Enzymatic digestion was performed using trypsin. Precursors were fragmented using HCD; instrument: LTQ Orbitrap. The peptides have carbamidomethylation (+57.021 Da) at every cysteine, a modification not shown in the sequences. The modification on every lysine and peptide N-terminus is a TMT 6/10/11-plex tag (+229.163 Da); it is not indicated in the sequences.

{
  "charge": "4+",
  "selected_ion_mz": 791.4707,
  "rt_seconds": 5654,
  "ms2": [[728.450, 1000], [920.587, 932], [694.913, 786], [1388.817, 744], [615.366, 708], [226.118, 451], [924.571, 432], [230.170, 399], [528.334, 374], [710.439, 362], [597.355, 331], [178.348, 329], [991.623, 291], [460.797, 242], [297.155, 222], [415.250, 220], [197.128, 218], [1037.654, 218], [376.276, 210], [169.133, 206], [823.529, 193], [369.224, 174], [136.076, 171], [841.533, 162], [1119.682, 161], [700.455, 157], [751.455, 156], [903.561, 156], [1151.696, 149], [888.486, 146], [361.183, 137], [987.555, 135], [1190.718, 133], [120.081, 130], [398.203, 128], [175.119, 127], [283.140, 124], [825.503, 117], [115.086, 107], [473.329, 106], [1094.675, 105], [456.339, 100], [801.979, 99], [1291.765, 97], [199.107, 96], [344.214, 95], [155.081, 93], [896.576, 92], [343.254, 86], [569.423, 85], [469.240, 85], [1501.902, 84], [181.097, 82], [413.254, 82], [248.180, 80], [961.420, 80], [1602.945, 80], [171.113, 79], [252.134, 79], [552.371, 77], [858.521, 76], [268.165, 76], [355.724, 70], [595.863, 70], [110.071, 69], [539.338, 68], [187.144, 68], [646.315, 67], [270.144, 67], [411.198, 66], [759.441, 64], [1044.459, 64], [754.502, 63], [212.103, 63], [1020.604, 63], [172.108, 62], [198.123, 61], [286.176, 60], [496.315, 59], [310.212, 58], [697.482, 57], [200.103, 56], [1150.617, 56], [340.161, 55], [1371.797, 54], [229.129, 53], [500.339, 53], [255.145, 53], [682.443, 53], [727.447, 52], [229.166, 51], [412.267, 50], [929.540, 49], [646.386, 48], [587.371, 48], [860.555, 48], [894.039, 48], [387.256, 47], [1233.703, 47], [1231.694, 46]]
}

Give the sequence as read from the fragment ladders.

For precursor m/z 791.4707 and charge 4+: neutral mass 3161.854 Da.

The y series goes from the C-terminus, and its starting value is water plus a proton (19.018):
y1 175.119: +156.101 = R
y3 369.224: +194.105 = maybe P + P
y5 823.529: +454.305 = maybe K(+229.16) + P; order not shown
y6 920.587: +97.058 = P
y7 991.623: +71.036 = A
y8 1119.682: +128.059 = Q
y9 1190.718: +71.036 = A
y10 1291.765: +101.047 = T
y11 1388.817: +97.052 = P
y12 1501.902: +113.085 = L/I
y13 1602.945: +101.043 = T
How far from the last y ion to MH+? 1559.92 = an unresolved gap

Reading from the N-terminal end, the b series starts at a proton (1.007):
b1 344.214: +343.207 = N with the terminal +229.16
b2 415.250: +71.036 = A
b3 528.334: +113.084 = L/I
b4 615.366: +87.032 = S
b5 728.450: +113.084 = L/I
b6 825.503: +97.053 = P
b7 924.571: +99.068 = V
b8 1037.654: +113.083 = L/I
b9 1094.675: +57.021 = G
b10 1151.696: +57.021 = G

Given the precursor mass, the b ion at 1151.696 and the y ion at 1602.945 break bonds that are 409.23 apart: an unresolved gap

Result: NALSLPVLGG(409.23 Da)TLPTAQAP(454.305 Da)(194.105 Da)R, incomplete where a mass is shown. Each L may be isoleucine.

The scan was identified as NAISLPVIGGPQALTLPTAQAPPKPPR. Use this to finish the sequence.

409.23 Da is PQAL, whose residues add up to 409.233.
454.305 Da is PK[+229.1629], whose residues add up to 454.311.
194.105 Da is PP, whose residues add up to 194.106.
Peptide mass: 3161.869 Da (calculated).

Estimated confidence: 0.99
Peak identities:
internal GP	155.081
internal PV-CO	169.133
internal IG	171.113
internal QA-CO	172.108
y1	175.119
internal PT-H2O	181.097
internal PV	197.128
internal PQ-CO	198.123
internal PT	199.107
internal QA	200.103
internal GGP	212.103
internal PQ	226.118
intact tag	230.170
internal PTA-H2O	252.134
y2-NH3	255.145
internal ALT-H2O	268.165
internal PTA	270.144
internal GPQ	283.140
internal ALT	286.176
internal PQA	297.155
internal LPV	310.212
internal GGPQ	340.161
b1	344.214
y3	369.224
a2	387.256
internal PTAQ	398.203
y5^2	412.267
b2	415.250
y6^2	460.797
internal PTAQA	469.240
y7^2	496.315
a3	500.339
b3	528.334
internal PPK	552.371
a4	587.371
y9^2	595.863
b4-H2O	597.355
b4	615.366
y10^2	646.386
y11^2	694.913
a5	700.455
b5-H2O	710.439
b5	728.450
y12^2	751.455
y13^2	801.979
y5	823.529
b6	825.503
y14^2	858.521
y15^2	894.039
a7	896.576
y6-NH3	903.561
y6	920.587
b7	924.571
y7	991.623
b8	1037.654
b9	1094.675
y8	1119.682
b10	1151.696
y9	1190.718
y10	1291.765
y11-NH3	1371.797
y11	1388.817
y12	1501.902
y13	1602.945
Likely also present: TLSLDEVYLIDSGAQYK, 3+, precursor 791.77. Ions: y1 376.276, y2 539.338, b5 759.441, b6 888.486, b7 987.555, b8 1150.617